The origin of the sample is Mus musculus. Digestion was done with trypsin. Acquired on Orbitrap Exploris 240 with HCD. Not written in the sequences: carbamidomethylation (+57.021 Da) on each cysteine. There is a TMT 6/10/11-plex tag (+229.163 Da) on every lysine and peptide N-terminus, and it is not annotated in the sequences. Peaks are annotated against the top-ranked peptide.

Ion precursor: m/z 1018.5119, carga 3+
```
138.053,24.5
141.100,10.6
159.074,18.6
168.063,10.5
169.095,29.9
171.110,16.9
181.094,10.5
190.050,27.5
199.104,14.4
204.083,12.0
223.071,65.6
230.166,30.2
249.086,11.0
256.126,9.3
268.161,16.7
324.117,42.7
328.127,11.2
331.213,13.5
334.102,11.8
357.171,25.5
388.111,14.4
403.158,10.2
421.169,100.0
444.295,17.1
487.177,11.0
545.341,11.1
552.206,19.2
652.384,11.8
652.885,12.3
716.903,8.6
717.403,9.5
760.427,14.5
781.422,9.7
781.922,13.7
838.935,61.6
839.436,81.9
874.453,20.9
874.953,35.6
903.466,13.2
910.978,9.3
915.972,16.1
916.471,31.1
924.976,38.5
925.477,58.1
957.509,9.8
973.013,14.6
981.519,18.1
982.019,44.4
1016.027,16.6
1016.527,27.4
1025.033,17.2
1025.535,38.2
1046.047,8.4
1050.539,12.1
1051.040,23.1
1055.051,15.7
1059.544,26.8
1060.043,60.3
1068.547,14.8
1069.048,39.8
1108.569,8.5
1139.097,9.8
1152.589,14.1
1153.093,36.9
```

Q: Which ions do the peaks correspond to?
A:
223.07 → y2
324.12 → y3
421.17 → y4
552.21 → y5
331.21 → b1
444.30 → b2
545.34 → b3
760.43 → b5
652.38 → b7²⁺
716.90 → b8²⁺
781.42 → b9²⁺
838.94 → b10²⁺
874.45 → b11²⁺
924.98 → b12²⁺
981.52 → b13²⁺
1025.03 → b14²⁺
1068.55 → b15²⁺
1152.59 → b17²⁺
159.07 → y2-CH4SO
357.17 → y4-CH4SO
403.16 → y4-H2O
915.97 → b12-H2O²⁺
916.47 → b12-NH3²⁺
973.01 → b13-NH3²⁺
1016.03 → b14-H2O²⁺
1016.53 → b14-NH3²⁺
1059.54 → b15-H2O²⁺
1060.04 → b15-NH3²⁺
1108.57 → b16-NH3²⁺
141.10 → PA-CO internal
169.10 → PA internal
171.11 → AV internal
181.09 → PT-H2O internal
199.10 → PT internal
249.09 → TM(ox) internal
256.13 → SPA internal
268.16 → PAV internal
230.17 → tag ion
652.89 → b7²⁺ isotope
717.40 → b8²⁺ isotope
781.92 → b9²⁺ isotope
839.44 → b10²⁺ isotope
874.95 → b11²⁺ isotope
925.48 → b12²⁺ isotope
1025.54 → b14²⁺ isotope
1153.09 → b17²⁺ isotope

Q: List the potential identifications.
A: TITSQWKEEDATLSSPAVVMPTM(ox)G [near certain]

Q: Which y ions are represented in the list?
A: y2, y3, y4 and y5.

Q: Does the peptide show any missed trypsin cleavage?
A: 1 altogether: after K7.

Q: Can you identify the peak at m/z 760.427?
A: mz=760.427; ion=b5; description=the first 5 residues (TITSQ), charge 1+

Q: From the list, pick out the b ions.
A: b1, b2, b3, b5, b7, b8, b9, b10, b11, b12, b13, b14, b15 and b17.